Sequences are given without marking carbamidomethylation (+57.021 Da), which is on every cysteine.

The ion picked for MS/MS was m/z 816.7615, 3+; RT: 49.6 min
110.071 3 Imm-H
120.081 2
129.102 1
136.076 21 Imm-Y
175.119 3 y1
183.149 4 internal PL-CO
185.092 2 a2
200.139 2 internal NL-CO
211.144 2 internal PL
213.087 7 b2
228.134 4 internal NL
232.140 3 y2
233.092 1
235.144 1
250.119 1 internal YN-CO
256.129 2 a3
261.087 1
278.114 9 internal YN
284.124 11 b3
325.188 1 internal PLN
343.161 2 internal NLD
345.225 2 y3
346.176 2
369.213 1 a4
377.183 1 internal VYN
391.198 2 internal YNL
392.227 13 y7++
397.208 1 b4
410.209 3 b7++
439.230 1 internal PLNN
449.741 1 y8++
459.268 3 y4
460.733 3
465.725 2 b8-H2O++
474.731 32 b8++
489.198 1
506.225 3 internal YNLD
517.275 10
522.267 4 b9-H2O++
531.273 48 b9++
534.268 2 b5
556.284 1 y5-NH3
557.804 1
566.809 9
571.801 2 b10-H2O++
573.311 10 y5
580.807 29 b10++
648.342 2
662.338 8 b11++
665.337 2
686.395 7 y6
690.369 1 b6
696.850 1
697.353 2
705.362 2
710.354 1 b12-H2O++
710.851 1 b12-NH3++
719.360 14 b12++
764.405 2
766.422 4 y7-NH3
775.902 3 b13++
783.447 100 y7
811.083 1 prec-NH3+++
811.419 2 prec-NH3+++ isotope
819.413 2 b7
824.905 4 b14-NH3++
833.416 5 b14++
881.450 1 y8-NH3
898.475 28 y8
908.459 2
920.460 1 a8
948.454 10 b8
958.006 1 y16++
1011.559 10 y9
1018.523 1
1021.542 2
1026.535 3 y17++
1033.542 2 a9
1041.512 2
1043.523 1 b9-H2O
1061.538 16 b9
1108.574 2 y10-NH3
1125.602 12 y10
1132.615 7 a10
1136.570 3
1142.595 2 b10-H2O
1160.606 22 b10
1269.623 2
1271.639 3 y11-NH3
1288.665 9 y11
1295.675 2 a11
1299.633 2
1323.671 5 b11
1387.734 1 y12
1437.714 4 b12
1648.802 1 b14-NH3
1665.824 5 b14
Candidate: (+26.02)-EGAIHREELVYNLDPLNNLGR (confidence 85%)
Modified residues: an acetaldehyde adduct on the N-terminus
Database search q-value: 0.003
Species: Mus musculus
Order not fixed by the main ion series: E1-G2

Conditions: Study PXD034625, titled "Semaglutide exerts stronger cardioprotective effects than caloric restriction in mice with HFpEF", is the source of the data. The sample was sourced from Mus musculus. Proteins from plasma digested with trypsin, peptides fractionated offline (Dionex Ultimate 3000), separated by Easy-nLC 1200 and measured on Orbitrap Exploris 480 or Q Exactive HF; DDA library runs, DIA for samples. The proteins underwent trypsin digestion. Peptides were fragmented with HCD.